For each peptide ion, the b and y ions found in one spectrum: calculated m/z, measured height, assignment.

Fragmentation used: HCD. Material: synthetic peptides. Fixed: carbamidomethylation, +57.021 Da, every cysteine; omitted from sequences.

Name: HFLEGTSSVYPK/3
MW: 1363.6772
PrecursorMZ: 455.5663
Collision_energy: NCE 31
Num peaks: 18
147.11 18 y1
244.17 100 y2
253.65 2 y4++
264.13 2 b4++
285.13 44 b2
340.68 2 y6++
343.17 3 b6++
398.22 26 b3
407.23 44 y3
506.30 18 y4
527.26 24 b4
584.28 21 b5
593.33 30 y5
680.36 27 y6
685.33 5 b6
781.41 1 y7
838.43 2 y8
859.39 1 b8

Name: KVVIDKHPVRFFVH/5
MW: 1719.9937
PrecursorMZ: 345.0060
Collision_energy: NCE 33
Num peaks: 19
156.08 100 y1
228.17 7 b2
255.15 7 y2
301.17 15 y7+++
327.24 17 b3
346.86 4 y8+++
353.20 6 y5++
389.56 2 y9+++
402.21 1 y3
402.73 17 y6++
427.90 5 y10+++
451.26 40 y7++
465.59 2 y11+++
519.79 15 y8++
549.28 2 y4
641.35 3 y10++
705.38 2 y5
804.45 2 y6
901.50 21 y7

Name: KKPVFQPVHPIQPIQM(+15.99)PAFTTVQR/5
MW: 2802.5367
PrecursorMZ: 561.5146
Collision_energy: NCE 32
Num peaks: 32
129.10 40 b2++
175.12 30 y1
257.20 11 b2
300.70 3 b5++
302.67 2 y5++
303.18 7 y2
364.73 7 b6++
376.21 2 y6++
402.25 14 y3
424.59 2 b11+++
453.32 2 b4
460.25 8 y8++
467.28 77 b12+++
499.63 25 b13+++
503.29 26 y4
531.32 13 b9++
537.32 14 b14+++
580.01 10 b15+++
600.39 1 b5
604.34 56 y5
629.02 11 b16+++
636.38 13 b11++
700.41 98 b12++
735.39 4 y19+++
748.94 4 b13++
751.41 100 y6
805.48 33 b14++
822.45 11 y7
823.44 3 y14++
869.51 13 b15++
919.50 29 y8
943.03 3 b16++

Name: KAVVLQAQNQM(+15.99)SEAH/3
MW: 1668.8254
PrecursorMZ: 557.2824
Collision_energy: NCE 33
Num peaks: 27
156.08 99 y1
200.14 8 b2
227.11 46 y2
256.18 8 b5++
295.62 2 y5++
299.21 37 b3
320.21 29 b6++
355.73 11 b7++
356.16 14 y3
359.64 5 y6++
398.28 100 b4
416.67 6 y7++
443.19 52 y4
476.78 5 b9++
480.70 3 y8++
511.36 100 b5
516.21 3 y9++
540.81 3 b10++
590.22 43 y5
639.42 63 b6
710.46 39 b7
718.28 12 y6
832.33 36 y7
838.51 12 b8
952.56 4 b9
960.38 4 y8
1031.42 7 y9